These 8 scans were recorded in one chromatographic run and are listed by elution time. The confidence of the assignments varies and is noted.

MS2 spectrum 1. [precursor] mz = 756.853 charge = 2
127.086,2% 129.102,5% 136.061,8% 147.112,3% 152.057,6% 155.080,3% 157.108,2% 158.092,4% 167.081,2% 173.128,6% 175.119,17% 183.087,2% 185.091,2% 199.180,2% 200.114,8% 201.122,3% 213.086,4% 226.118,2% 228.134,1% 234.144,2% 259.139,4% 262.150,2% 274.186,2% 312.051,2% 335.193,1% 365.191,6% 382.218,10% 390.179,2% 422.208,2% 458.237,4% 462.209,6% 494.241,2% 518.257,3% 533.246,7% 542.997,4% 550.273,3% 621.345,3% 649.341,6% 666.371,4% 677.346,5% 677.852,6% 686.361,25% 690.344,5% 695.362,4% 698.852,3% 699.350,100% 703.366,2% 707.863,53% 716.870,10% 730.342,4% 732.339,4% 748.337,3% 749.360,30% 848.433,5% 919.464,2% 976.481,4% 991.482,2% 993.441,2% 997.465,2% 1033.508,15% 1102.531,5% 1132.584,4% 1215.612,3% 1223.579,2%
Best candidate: GPQVS[Phospho]SSLNLDTSK - possible, 60%; alternatively GPQVSS[Phospho]SLNLDTSK - unlikely, 20%; alternatively GPQVSSS[Phospho]LNLDTSK - unlikely, 15%
Same sequence; the site is what is uncertain.
Peak labels (best match):
127.086,2% [a2] 129.102,5% [y1-H2O] 136.061,8% [n/a] 147.112,3% [y1] 152.057,6% [n/a] 155.080,3% [b2] 157.108,2% [n/a] 158.092,4% [n/a] 167.081,2% [n/a] 173.128,6% [n/a] 175.119,17% [n/a] 183.087,2% [n/a] 185.091,2% [n/a] 199.180,2% [n/a] 200.114,8% [n/a] 201.122,3% [n/a] 213.086,4% [n/a] 226.118,2% [n/a] 228.134,1% [n/a] 234.144,2% [y2] 259.139,4% [n/a] 262.150,2% [n/a] 274.186,2% [n/a] 312.051,2% [n/a] 335.193,1% [y3] 365.191,6% [n/a] 382.218,10% [n/a] 390.179,2% [n/a] 422.208,2% [n/a] 458.237,4% [n/a] 462.209,6% [n/a] 494.241,2% [n/a] 518.257,3% [n/a] 533.246,7% [n/a] 542.997,4% [n/a] 550.273,3% [n/a] 621.345,3% [n/a] 649.341,6% [n/a] 666.371,4% [n/a] 677.346,5% [y6] 677.852,6% [n/a] 686.361,25% [n/a] 690.344,5% [n/a] 695.362,4% [n/a] 698.852,3% [n/a] 699.350,100% [n/a] 703.366,2% [n/a] 707.863,53% [parent-H3PO4^2+] 716.870,10% [n/a] 730.342,4% [n/a] 732.339,4% [n/a] 748.337,3% [parent-NH3^2+] 749.360,30% [n/a] 848.433,5% [n/a] 919.464,2% [n/a] 976.481,4% [n/a] 991.482,2% [n/a] 993.441,2% [n/a] 997.465,2% [n/a] 1033.508,15% [y10-H3PO4] 1102.531,5% [n/a] 1132.584,4% [y11-H3PO4] 1215.612,3% [n/a] 1223.579,2% [n/a]

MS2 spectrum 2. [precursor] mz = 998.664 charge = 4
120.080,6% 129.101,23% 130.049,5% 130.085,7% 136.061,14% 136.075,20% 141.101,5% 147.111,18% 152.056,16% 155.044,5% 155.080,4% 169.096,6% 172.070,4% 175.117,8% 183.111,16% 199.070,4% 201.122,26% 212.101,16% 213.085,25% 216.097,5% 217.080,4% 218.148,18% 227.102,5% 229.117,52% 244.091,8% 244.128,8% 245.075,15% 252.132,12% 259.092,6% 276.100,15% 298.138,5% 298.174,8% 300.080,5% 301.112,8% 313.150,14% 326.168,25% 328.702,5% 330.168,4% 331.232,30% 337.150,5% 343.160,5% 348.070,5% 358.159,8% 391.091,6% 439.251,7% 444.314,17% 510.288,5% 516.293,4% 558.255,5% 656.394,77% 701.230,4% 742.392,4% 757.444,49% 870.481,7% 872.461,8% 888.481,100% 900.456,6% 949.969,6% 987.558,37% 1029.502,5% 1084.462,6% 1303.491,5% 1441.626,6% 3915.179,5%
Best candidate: IDEPNT[Phospho]PYHNM[Oxidation]IGDDEDAYSDSEGNEVMTPDILAK - possible, 40%; alternatively IDEPNTPYHNM[Oxidation]IGDDEDAYSDS[Phospho]EGNEVMTPDILAK - unlikely, 25%; alternatively IDEPNTPYHNM[Oxidation]IGDDEDAYS[Phospho]DSEGNEVMTPDILAK - unlikely, 25%
Same sequence; the site is what is uncertain.
Peak labels (best match):
120.080,6% [n/a] 129.101,23% [y1-H2O] 130.049,5% [n/a] 130.085,7% [y1-NH3] 136.061,14% [n/a] 136.075,20% [immonium Y] 141.101,5% [n/a] 147.111,18% [y1] 152.056,16% [n/a] 155.044,5% [n/a] 155.080,4% [n/a] 169.096,6% [n/a] 172.070,4% [internal GN] 175.117,8% [n/a] 183.111,16% [n/a] 199.070,4% [internal SE-H2O] 201.122,26% [a2] 212.101,16% [internal PN] 213.085,25% [internal PD] 216.097,5% [internal NE-CO] 217.080,4% [internal SE] 218.148,18% [y2] 227.102,5% [internal EP] 229.117,52% [b2] 244.091,8% [internal NE] 244.128,8% [n/a] 245.075,15% [internal DE] 252.132,12% [n/a] 259.092,6% [n/a] 276.100,15% [n/a] 298.138,5% [n/a] 298.174,8% [n/a] 300.080,5% [n/a] 301.112,8% [internal EGN] 313.150,14% [n/a] 326.168,25% [internal PDI] 328.702,5% [y6^2+] 330.168,4% [a3] 331.232,30% [y3] 337.150,5% [n/a] 343.160,5% [internal NEV] 348.070,5% [n/a] 358.159,8% [b3] 391.091,6% [n/a] 439.251,7% [internal PDIL] 444.314,17% [y4] 510.288,5% [internal PDILA] 516.293,4% [n/a] 558.255,5% [n/a] 656.394,77% [y6] 701.230,4% [n/a] 742.392,4% [n/a] 757.444,49% [y7] 870.481,7% [y8-H2O] 872.461,8% [n/a] 888.481,100% [y8] 900.456,6% [n/a] 949.969,6% [n/a] 987.558,37% [y9] 1029.502,5% [n/a] 1084.462,6% [n/a] 1303.491,5% [n/a] 1441.626,6% [n/a] 3915.179,5% [n/a]

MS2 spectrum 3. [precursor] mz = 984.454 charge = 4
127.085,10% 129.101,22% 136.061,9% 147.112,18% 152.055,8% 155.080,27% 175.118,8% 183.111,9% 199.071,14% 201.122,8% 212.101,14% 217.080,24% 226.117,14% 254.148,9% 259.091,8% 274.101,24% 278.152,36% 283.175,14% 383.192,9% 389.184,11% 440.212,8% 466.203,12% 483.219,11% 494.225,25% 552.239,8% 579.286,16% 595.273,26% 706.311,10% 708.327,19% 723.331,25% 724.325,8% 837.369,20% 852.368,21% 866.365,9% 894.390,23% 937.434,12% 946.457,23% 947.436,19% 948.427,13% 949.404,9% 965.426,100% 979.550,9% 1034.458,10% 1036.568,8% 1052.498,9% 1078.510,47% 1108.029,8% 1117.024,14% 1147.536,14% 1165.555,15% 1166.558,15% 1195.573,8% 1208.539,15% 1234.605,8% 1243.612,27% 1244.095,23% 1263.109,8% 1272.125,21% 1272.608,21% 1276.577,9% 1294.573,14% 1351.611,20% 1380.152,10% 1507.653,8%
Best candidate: GVGDHLEEGALSEGPGVELLRVDS[Phospho]TEEINEQTSEMK - likely, 75%; alternatively GVGDHLEEGALSEGPGVELLRVDST[Phospho]EEINEQTSEMK - unlikely, 20%
Same sequence; the site is what is uncertain.
Peak labels (best match):
127.085,10% [internal GP-CO] 129.101,22% [a2] 136.061,9% [n/a] 147.112,18% [y1] 152.055,8% [n/a] 155.080,27% [internal GP] 175.118,8% [n/a] 183.111,9% [internal LS-H2O] 199.071,14% [internal SE-H2O] 201.122,8% [internal LS] 212.101,14% [internal GPG] 217.080,24% [internal SE] 226.117,14% [n/a] 254.148,9% [internal PGV] 259.091,8% [internal EE] 274.101,24% [internal SEG] 278.152,36% [y2] 283.175,14% [n/a] 383.192,9% [internal PGVE] 389.184,11% [y3-H2O] 440.212,8% [n/a] 466.203,12% [b5] 483.219,11% [b10^2+] 494.225,25% [y4] 552.239,8% [n/a] 579.286,16% [b6] 595.273,26% [y5] 706.311,10% [y6-NH3] 708.327,19% [b7] 723.331,25% [y6] 724.325,8% [n/a] 837.369,20% [b8] 852.368,21% [y7] 866.365,9% [n/a] 894.390,23% [b9] 937.434,12% [a10] 946.457,23% [n/a] 947.436,19% [n/a] 948.427,13% [n/a] 949.404,9% [n/a] 965.426,100% [b10] 979.550,9% [n/a] 1034.458,10% [n/a] 1036.568,8% [n/a] 1052.498,9% [n/a] 1078.510,47% [b11] 1108.029,8% [n/a] 1117.024,14% [y19-H3PO4^2+] 1147.536,14% [b12-H2O] 1165.555,15% [n/a] 1166.558,15% [y20-H3PO4^2+] 1195.573,8% [n/a] 1208.539,15% [y10] 1234.605,8% [n/a] 1243.612,27% [y22-H3PO4^2+] 1244.095,23% [n/a] 1263.109,8% [n/a] 1272.125,21% [n/a] 1272.608,21% [n/a] 1276.577,9% [b13-H2O] 1294.573,14% [b13] 1351.611,20% [b14] 1380.152,10% [y25-H3PO4^2+] 1507.653,8% [y13-H3PO4]

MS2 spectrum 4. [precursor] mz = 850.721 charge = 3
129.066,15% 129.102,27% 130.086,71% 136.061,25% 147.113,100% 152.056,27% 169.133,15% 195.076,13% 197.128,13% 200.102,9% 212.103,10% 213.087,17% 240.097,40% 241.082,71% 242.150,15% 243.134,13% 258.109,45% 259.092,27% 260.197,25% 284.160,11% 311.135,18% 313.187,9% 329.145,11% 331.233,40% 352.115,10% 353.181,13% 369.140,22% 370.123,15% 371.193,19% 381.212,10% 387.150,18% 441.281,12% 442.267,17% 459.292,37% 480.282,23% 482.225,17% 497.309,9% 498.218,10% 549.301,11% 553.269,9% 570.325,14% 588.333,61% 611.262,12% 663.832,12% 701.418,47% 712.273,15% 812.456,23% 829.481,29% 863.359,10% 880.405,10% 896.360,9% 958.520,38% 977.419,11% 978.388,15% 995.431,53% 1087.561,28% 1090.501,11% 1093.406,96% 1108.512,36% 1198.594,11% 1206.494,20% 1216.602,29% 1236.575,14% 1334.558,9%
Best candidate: VPSPVS[Phospho]SEDDLQEEEQLEQAIK - possible, 55%; alternatively VPSPVSS[Phospho]EDDLQEEEQLEQAIK - possible, 45%
Same sequence; the site is what is uncertain.
Peak labels (best match):
129.066,15% [n/a] 129.102,27% [y1-H2O] 130.086,71% [y1-NH3] 136.061,25% [n/a] 147.113,100% [y1] 152.056,27% [n/a] 169.133,15% [a2] 195.076,13% [n/a] 197.128,13% [b2] 200.102,9% [internal QA] 212.103,10% [n/a] 213.087,17% [n/a] 240.097,40% [internal QE-H2O] 241.082,71% [internal EE-H2O] 242.150,15% [internal LQ] 243.134,13% [internal LE] 258.109,45% [internal QE] 259.092,27% [internal EE] 260.197,25% [y2] 284.160,11% [b3] 311.135,18% [internal EQA-H2O] 313.187,9% [internal QAI] 329.145,11% [internal EQA] 331.233,40% [y3] 352.115,10% [n/a] 353.181,13% [internal LQE-H2O] 369.140,22% [internal QEE-H2O] 370.123,15% [n/a] 371.193,19% [internal LQE] 381.212,10% [b4] 387.150,18% [internal QEE] 441.281,12% [y4-H2O] 442.267,17% [y4-NH3] 459.292,37% [y4] 480.282,23% [b5] 482.225,17% [n/a] 497.309,9% [n/a] 498.218,10% [n/a] 549.301,11% [b6-H3PO4] 553.269,9% [n/a] 570.325,14% [y5-H2O] 588.333,61% [y5] 611.262,12% [n/a] 663.832,12% [y11-H2O^2+] 701.418,47% [y6] 712.273,15% [n/a] 812.456,23% [y7-NH3] 829.481,29% [y7] 863.359,10% [b8] 880.405,10% [b9-H3PO4] 896.360,9% [n/a] 958.520,38% [y8] 977.419,11% [n/a] 978.388,15% [b9] 995.431,53% [b10-H3PO4] 1087.561,28% [y9] 1090.501,11% [n/a] 1093.406,96% [b10] 1108.512,36% [b11-H3PO4] 1198.594,11% [y10-H2O] 1206.494,20% [b11] 1216.602,29% [y10] 1236.575,14% [b12-H3PO4] 1334.558,9% [b12]

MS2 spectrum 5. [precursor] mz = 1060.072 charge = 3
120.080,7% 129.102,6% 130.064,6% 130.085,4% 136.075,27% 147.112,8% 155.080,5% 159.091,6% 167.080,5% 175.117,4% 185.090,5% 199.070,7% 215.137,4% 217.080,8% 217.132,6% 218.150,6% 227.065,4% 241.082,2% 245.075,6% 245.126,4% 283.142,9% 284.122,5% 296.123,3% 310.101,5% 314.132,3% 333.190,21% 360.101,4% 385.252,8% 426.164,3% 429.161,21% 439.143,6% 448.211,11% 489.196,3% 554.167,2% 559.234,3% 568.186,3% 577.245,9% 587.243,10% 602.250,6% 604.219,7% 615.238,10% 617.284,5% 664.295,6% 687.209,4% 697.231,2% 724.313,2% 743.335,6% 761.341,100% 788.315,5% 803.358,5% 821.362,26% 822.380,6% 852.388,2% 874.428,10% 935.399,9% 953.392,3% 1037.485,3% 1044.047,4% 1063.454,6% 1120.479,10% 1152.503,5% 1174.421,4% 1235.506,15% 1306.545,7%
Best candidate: YFDTNSEIEEES[Phospho]EEDEDYIPSEDWK - possible, 50%; alternatively YFDTNS[Phospho]EIEEESEEDEDYIPSEDWK - unlikely, 30%; alternatively YFDT[Phospho]NSEIEEESEEDEDYIPSEDWK - unlikely, 10%
Same sequence; the site is what is uncertain.
Peak labels (best match):
120.080,7% [immonium F] 129.102,6% [y1-H2O] 130.064,6% [n/a] 130.085,4% [y1-NH3] 136.075,27% [immonium Y] 147.112,8% [y1] 155.080,5% [n/a] 159.091,6% [immonium W] 167.080,5% [internal PS-H2O] 175.117,4% [n/a] 185.090,5% [internal PS] 199.070,7% [internal DT-H2O] 215.137,4% [n/a] 217.080,8% [internal DT] 217.132,6% [n/a] 218.150,6% [n/a] 227.065,4% [internal ED-H2O] 241.082,2% [n/a] 245.075,6% [internal ED] 245.126,4% [n/a] 283.142,9% [a2] 284.122,5% [n/a] 296.123,3% [internal PSE-H2O] 310.101,5% [n/a] 314.132,3% [internal PSE] 333.190,21% [y2] 360.101,4% [internal DED] 385.252,8% [n/a] 426.164,3% [b3] 429.161,21% [internal PSED] 439.143,6% [n/a] 448.211,11% [y3] 489.196,3% [n/a] 554.167,2% [n/a] 559.234,3% [n/a] 568.186,3% [n/a] 577.245,9% [n/a] 587.243,10% [n/a] 602.250,6% [n/a] 604.219,7% [n/a] 615.238,10% [internal PSEDW] 617.284,5% [n/a] 664.295,6% [y5] 687.209,4% [n/a] 697.231,2% [n/a] 724.313,2% [n/a] 743.335,6% [y6-H2O] 761.341,100% [y6] 788.315,5% [n/a] 803.358,5% [n/a] 821.362,26% [n/a] 822.380,6% [n/a] 852.388,2% [n/a] 874.428,10% [y7] 935.399,9% [n/a] 953.392,3% [b8-NH3] 1037.485,3% [y8] 1044.047,4% [n/a] 1063.454,6% [n/a] 1120.479,10% [n/a] 1152.503,5% [y9] 1174.421,4% [n/a] 1235.506,15% [n/a] 1306.545,7% [n/a]

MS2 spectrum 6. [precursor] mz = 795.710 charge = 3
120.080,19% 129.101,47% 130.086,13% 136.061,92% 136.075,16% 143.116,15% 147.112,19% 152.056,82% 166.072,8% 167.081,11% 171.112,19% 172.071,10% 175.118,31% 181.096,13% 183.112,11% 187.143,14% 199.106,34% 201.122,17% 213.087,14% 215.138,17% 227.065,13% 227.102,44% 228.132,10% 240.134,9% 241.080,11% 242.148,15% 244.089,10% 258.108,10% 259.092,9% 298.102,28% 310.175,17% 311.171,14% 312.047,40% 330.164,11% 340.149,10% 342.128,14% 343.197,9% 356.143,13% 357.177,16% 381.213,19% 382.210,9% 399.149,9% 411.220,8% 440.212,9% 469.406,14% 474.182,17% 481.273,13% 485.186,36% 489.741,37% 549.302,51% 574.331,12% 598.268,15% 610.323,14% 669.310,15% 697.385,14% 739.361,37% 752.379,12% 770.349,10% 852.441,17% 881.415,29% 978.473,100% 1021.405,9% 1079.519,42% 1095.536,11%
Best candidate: VAS[Phospho]LQEELQDITPEEEIAYK - confident, 99%
Peak labels:
120.080,19% [n/a] 129.101,47% [y1-H2O] 130.086,13% [y1-NH3] 136.061,92% [n/a] 136.075,16% [immonium Y] 143.116,15% [a2] 147.112,19% [y1] 152.056,82% [n/a] 166.072,8% [n/a] 167.081,11% [n/a] 171.112,19% [b2] 172.071,10% [n/a] 175.118,31% [n/a] 181.096,13% [n/a] 183.112,11% [n/a] 187.143,14% [n/a] 199.106,34% [n/a] 201.122,17% [n/a] 213.087,14% [n/a] 215.138,17% [n/a] 227.065,13% [n/a] 227.102,44% [n/a] 228.132,10% [n/a] 240.134,9% [b3-H3PO4] 241.080,11% [n/a] 242.148,15% [n/a] 244.089,10% [n/a] 258.108,10% [n/a] 259.092,9% [n/a] 298.102,28% [n/a] 310.175,17% [y2] 311.171,14% [n/a] 312.047,40% [n/a] 330.164,11% [internal DIT] 340.149,10% [n/a] 342.128,14% [n/a] 343.197,9% [n/a] 356.143,13% [internal PEE] 357.177,16% [internal LQD] 381.213,19% [y3] 382.210,9% [n/a] 399.149,9% [n/a] 411.220,8% [n/a] 440.212,9% [n/a] 469.406,14% [n/a] 474.182,17% [n/a] 481.273,13% [b5-H3PO4] 485.186,36% [internal PEEE] 489.741,37% [y8^2+] 549.302,51% [n/a] 574.331,12% [n/a] 598.268,15% [internal PEEEI] 610.323,14% [b6-H3PO4] 669.310,15% [internal PEEEIA] 697.385,14% [n/a] 739.361,37% [b7-H3PO4] 752.379,12% [y6] 770.349,10% [n/a] 852.441,17% [b8-H3PO4] 881.415,29% [y7] 978.473,100% [y8] 1021.405,9% [n/a] 1079.519,42% [y9] 1095.536,11% [b10-H3PO4]

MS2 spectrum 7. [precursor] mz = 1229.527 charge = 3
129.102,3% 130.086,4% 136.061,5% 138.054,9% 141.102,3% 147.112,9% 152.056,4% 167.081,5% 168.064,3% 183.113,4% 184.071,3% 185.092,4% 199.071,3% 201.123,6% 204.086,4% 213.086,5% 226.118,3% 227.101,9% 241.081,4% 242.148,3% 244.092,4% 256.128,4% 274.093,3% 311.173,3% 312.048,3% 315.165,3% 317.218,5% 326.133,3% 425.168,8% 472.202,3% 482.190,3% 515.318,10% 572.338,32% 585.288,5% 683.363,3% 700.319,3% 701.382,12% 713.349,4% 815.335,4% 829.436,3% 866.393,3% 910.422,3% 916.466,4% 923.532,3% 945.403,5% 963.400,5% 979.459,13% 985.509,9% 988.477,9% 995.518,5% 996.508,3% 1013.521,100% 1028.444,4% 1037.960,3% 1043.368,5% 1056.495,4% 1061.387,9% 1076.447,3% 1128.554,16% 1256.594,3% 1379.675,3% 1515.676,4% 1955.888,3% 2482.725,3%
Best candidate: EVDPSTGELQSLQMPES[Phospho]EGPSS[Phospho]LDPSQEGPTGLK - unlikely, 35%; alternatively EVDPSTGELQSLQMPES[Phospho]EGPS[Phospho]SLDPSQEGPTGLK - unlikely, 30%; alternatively EVDPSTGELQSLQMPESEGPS[Phospho]S[Phospho]LDPSQEGPTGLK - unlikely, 25%
Same sequence; the site is what is uncertain.
Peak labels (best match):
129.102,3% [y1-H2O] 130.086,4% [y1-NH3] 136.061,5% [n/a] 138.054,9% [n/a] 141.102,3% [n/a] 147.112,9% [y1] 152.056,4% [n/a] 167.081,5% [internal PS-H2O] 168.064,3% [n/a] 183.113,4% [n/a] 184.071,3% [n/a] 185.092,4% [internal PS] 199.071,3% [n/a] 201.123,6% [a2] 204.086,4% [n/a] 213.086,5% [internal DP] 226.118,3% [n/a] 227.101,9% [internal PE] 241.081,4% [n/a] 242.148,3% [internal LQ] 244.092,4% [n/a] 256.128,4% [internal GPT] 274.093,3% [n/a] 311.173,3% [n/a] 312.048,3% [n/a] 315.165,3% [n/a] 317.218,5% [y3] 326.133,3% [b3-H2O] 425.168,8% [n/a] 472.202,3% [internal PSTGE] 482.190,3% [n/a] 515.318,10% [y5] 572.338,32% [y6] 585.288,5% [internal PSTGEL] 683.363,3% [y7-H2O] 700.319,3% [n/a] 701.382,12% [y7] 713.349,4% [n/a] 815.335,4% [b8] 829.436,3% [y8] 866.393,3% [n/a] 910.422,3% [b9-H2O] 916.466,4% [y9] 923.532,3% [n/a] 945.403,5% [n/a] 963.400,5% [n/a] 979.459,13% [n/a] 985.509,9% [n/a] 988.477,9% [n/a] 995.518,5% [y10-H2O] 996.508,3% [y10-NH3] 1013.521,100% [y10] 1028.444,4% [n/a] 1037.960,3% [n/a] 1043.368,5% [n/a] 1056.495,4% [b10] 1061.387,9% [n/a] 1076.447,3% [n/a] 1128.554,16% [y11] 1256.594,3% [b12] 1379.675,3% [n/a] 1515.676,4% [b14] 1955.888,3% [n/a] 2482.725,3% [n/a]

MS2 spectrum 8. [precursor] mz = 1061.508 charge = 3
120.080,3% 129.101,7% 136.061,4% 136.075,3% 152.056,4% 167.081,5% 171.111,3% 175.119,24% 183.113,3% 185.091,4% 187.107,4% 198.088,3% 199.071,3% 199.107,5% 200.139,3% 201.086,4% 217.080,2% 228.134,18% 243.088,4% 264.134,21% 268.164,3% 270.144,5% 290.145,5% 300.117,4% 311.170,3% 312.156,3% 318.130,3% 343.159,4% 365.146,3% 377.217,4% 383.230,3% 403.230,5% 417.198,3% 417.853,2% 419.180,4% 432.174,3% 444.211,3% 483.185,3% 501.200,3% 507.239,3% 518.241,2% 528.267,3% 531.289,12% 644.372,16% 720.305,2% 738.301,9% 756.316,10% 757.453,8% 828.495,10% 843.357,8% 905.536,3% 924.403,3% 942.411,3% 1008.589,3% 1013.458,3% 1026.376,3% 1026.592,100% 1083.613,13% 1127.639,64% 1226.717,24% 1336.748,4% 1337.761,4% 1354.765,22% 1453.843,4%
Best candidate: GSASES[Phospho]PSASVAEATTTDVQVTPTALLQLDR - likely, 70%; alternatively GSASESPS[Phospho]ASVAEATTTDVQVTPTALLQLDR - unlikely, 10%; alternatively GSASESPSAS[Phospho]VAEATTTDVQVTPTALLQLDR - unlikely, 5%
Same sequence; the site is what is uncertain.
Peak labels (best match):
120.080,3% [n/a] 129.101,7% [n/a] 136.061,4% [n/a] 136.075,3% [n/a] 152.056,4% [n/a] 167.081,5% [internal PS-H2O] 171.111,3% [internal VA] 175.119,24% [y1] 183.113,3% [n/a] 185.091,4% [internal PS] 187.107,4% [internal SV] 198.088,3% [b3-H2O] 199.071,3% [internal SE-H2O] 199.107,5% [internal TP] 200.139,3% [internal VQ-CO] 201.086,4% [internal AE] 217.080,2% [internal SE] 228.134,18% [internal VQ] 243.088,4% [n/a] 264.134,21% [n/a] 268.164,3% [n/a] 270.144,5% [internal PTA] 290.145,5% [y2] 300.117,4% [internal TTD-H2O] 311.170,3% [n/a] 312.156,3% [n/a] 318.130,3% [internal TTD] 343.159,4% [internal DVQ] 365.146,3% [n/a] 377.217,4% [n/a] 383.230,3% [internal PTAL] 403.230,5% [y3] 417.198,3% [internal TTDV] 417.853,2% [n/a] 419.180,4% [internal TTTD] 432.174,3% [b5] 444.211,3% [internal TDVQ] 483.185,3% [n/a] 501.200,3% [b6-H3PO4] 507.239,3% [n/a] 518.241,2% [n/a] 528.267,3% [n/a] 531.289,12% [y4] 644.372,16% [y5] 720.305,2% [n/a] 738.301,9% [n/a] 756.316,10% [b9-H3PO4] 757.453,8% [y6] 828.495,10% [y7] 843.357,8% [b10-H3PO4] 905.536,3% [n/a] 924.403,3% [n/a] 942.411,3% [b11-H3PO4] 1008.589,3% [y9-H2O] 1013.458,3% [b12-H3PO4] 1026.376,3% [n/a] 1026.592,100% [y9] 1083.613,13% [n/a] 1127.639,64% [y10] 1226.717,24% [y11] 1336.748,4% [y12-H2O] 1337.761,4% [y12-NH3] 1354.765,22% [y12] 1453.843,4% [y13]

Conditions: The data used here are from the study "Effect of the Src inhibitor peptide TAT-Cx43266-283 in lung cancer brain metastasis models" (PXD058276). This one is from Mus musculus. Experimental condition: extract: phosphopeptides (titanium dioxide enrichment). Protease used: trypsin. Instrument for these spectra: Q Exactive.